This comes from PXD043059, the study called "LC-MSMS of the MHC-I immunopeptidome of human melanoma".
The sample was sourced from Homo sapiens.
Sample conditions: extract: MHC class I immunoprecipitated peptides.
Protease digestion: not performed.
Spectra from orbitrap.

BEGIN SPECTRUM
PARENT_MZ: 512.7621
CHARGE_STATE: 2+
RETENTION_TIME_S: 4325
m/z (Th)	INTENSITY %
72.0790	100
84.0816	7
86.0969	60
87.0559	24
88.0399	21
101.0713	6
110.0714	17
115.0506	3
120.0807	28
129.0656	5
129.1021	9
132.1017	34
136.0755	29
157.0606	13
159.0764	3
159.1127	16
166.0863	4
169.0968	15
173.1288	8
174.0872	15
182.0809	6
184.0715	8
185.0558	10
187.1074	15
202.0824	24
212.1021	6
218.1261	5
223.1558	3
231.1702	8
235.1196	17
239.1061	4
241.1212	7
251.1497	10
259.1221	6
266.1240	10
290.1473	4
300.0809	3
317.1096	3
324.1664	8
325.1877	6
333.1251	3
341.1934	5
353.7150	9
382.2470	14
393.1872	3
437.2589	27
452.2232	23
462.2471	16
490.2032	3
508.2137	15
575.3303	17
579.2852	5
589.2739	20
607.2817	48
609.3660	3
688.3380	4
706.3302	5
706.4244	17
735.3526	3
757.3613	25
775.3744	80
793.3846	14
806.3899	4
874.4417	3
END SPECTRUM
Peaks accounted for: 132.1017 -> y1, 187.1074 -> b2, 324.1664 -> b3, 452.2232 -> b4, 735.3526 -> b6, 806.3899 -> b7, 169.0968 -> b2-H2O, 159.1127 -> a2, 462.2471 -> VHQP internal, 72.0790 -> immonium V, 86.0969 -> immonium L/I, 101.0713 -> immonium Q, 110.0714 -> immonium H
Peptide call: SVHQPWASL, 0.98
Mods: none | Molecular formula: C47H69N13O13 | Theoretical neutral mass: 1023.5138 Da | Error: -4.0 ppm | Matched intensity: 33% | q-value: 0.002 | Neutral mass: 1023.510 Da | Order not shown by the fragments: S1-V2, P5-W6